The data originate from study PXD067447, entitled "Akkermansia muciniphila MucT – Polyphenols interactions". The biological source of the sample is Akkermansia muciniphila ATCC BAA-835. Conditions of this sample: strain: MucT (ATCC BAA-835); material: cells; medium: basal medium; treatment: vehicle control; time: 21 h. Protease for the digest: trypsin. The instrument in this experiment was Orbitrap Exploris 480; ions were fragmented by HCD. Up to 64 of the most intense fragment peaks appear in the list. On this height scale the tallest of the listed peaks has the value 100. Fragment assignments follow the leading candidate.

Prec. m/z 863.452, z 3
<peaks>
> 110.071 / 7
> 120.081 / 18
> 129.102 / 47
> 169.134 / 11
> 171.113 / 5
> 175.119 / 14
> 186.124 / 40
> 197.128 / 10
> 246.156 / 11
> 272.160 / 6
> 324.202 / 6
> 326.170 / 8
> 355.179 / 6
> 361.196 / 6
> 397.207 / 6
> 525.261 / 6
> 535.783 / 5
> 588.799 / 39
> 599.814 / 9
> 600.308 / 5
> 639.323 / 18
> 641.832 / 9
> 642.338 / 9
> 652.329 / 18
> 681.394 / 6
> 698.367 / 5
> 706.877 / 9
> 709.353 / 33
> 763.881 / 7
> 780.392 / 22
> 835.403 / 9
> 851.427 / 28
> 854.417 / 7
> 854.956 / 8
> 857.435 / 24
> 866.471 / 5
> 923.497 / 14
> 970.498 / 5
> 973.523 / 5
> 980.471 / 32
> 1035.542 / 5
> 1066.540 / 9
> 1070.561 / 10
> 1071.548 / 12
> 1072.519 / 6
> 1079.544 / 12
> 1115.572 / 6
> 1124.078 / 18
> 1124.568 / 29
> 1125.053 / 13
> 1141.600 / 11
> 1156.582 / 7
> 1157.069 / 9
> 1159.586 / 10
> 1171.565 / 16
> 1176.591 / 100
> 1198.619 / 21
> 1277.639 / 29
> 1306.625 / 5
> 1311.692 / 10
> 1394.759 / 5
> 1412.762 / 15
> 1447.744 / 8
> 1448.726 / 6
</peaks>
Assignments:
175.119 → y1 +R
361.196 → y2 +W
652.329 → y5 +PGH
709.353 → y6 +G
355.179 → y6^2
780.392 → y7 +A
851.427 → y8 +A
980.471 → y9 +E
1079.544 → y10 +V
1176.591 → y11 +P
588.799 → y11^2
1277.639 → y12 +T
639.323 → y12^2
1447.744 → y14 +GI
1124.078 → y22^2
681.394 → b7
866.471 → b9 +NA
923.497 → b10 +G
1070.561 → b11 +F
535.783 → b11^2
1141.600 → b12 +A
1198.619 → b13 +G
599.814 → b13^2
1311.692 → b14 +I
1412.762 → b15 +T
706.877 → b15^2
1066.540 → y21-H2O^2
324.202 → b4-H2O
1124.568 → b12-NH3
698.367 → b15-NH3^2
129.102 → a2
186.124 → a3
169.134 → internal PV-CO
171.113 → internal GI
197.128 → internal PV
272.160 → internal GIT
326.170 → internal PVE
397.207 → internal PVEA
110.071 → imm(H)
120.081 → imm(F)
First choice: GVGKPLENAGFAGITPVEAAGPGHWR (confidence 99%)
Modified residues: none
Molecular formula: C117H178N34O33
Theoretical neutral mass: 2587.3296 Da
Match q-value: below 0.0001
From protein: Aerotolerance regulator N-terminal domain-containing protein (Amuc_1165, B2URA5)
Protein positions: 200-225
Protein's organism: Akkermansia muciniphila
Precursor neutral mass: 2587.334 Da
Order not fixed by the main ion series: G1-K4, P5-E7, N8-A9, P22-H24